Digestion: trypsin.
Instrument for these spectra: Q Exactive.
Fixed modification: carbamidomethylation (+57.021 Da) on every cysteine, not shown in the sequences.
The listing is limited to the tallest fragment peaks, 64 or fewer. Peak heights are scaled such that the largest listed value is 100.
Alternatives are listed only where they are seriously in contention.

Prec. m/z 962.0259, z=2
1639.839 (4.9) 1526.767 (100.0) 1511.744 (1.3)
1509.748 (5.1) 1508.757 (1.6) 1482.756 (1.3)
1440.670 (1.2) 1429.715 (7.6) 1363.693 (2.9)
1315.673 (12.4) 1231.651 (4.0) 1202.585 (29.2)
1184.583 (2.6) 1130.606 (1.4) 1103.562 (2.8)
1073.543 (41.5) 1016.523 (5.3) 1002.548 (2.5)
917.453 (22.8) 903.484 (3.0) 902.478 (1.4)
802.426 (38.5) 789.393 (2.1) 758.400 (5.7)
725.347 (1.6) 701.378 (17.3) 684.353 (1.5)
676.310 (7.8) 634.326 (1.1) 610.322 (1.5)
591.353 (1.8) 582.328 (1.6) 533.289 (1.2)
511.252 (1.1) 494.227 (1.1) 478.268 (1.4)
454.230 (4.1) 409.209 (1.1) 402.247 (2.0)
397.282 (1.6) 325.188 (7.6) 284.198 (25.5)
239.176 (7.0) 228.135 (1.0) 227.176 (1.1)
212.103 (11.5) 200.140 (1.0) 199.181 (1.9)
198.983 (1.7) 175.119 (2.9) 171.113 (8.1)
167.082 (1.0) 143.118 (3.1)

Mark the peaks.
175.119 (y1+ +R), 402.247 (y3+ +QV), 533.289 (y4+ +M), 701.378 (y6+ +PA), 802.426 (y7+ +T), 917.453 (y8+ +D), 1016.523 (y9+ +V), 1073.543 (y10+ +G), 1202.585 (y11+ +E), 1315.673 (y12+ +L), 1429.715 (y13+ +N), 1526.767 (y14+ +P), 1639.839 (y15+ +L), 171.113 (b2+ +GL), 284.198 (b3+ +L), 397.282 (b4+ +L), 684.353 (y6-NH3+), 1184.583 (y11-H2O+), 1508.757 (y14-H2O+), 1509.748 (y14-NH3+), 591.353 (b6-NH3+), 143.118 (a2+), 199.181 (internal LL-CO), 200.140 (internal NL-CO), 212.103 (internal PN), 227.176 (internal LL), 228.135 (internal NL), 325.188 (internal LPN), 454.230 (internal PNLE), 511.252 (internal PNLEG), 610.322 (internal PNLEGV)

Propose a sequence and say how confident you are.
GLLLPNLEGVDTPAMQVR [almost certain]

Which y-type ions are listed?
y1, y3, y4, y6, y7, y8, y9, y10, y11, y12, y13, y14 and y15.